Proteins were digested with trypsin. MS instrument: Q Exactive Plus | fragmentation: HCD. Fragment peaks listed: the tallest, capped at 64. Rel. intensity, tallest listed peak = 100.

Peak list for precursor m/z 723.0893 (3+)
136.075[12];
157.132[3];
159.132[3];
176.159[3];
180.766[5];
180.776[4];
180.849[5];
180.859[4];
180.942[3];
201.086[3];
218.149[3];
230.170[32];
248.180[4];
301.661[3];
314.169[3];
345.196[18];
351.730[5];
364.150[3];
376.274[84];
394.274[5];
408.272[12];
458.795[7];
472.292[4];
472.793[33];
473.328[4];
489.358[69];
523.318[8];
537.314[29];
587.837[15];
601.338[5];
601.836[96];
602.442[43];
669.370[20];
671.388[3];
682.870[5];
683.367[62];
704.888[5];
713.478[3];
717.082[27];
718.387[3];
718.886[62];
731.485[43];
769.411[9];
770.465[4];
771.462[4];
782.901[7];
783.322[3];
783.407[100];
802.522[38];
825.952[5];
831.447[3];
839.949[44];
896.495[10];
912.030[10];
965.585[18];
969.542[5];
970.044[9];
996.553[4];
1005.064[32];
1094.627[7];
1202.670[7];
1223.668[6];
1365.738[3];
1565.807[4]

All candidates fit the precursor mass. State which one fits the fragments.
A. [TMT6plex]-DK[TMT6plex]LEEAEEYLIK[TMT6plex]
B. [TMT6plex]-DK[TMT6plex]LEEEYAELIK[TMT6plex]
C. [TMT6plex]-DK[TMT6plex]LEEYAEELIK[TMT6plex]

B, peptide [TMT6plex]-DK[TMT6plex]LEEEYAELIK[TMT6plex]. Matched b and y ions per candidate: 15 for A, 23 for B and 17 for C.

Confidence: 0.99
What each peak is:
- 136.075: immonium Y
- 201.086: internal-AE
- 230.170: intact tag
- 314.169: internal-AEL
- 345.196: b1+
- 351.730: b2++
- 364.150: internal-EYA
- 376.274: y1+
- 408.272: b3++
- 472.793: b4++
- 489.358: y2+
- 537.314: b5++
- 601.836: b6++
- 602.442: y3+
- 683.367: b7++
- 713.478: y4-H2O+
- 717.082: p-H2O+++
- 718.886: b8++
- 731.485: y4+
- 783.407: b9++
- 802.522: y5+
- 839.949: b10++
- 896.495: b11++
- 912.030: y11++
- 965.585: y6+
- 1094.627: y7+
- 1202.670: b6+
- 1223.668: y8+
- 1365.738: b7+
- 1565.807: b9+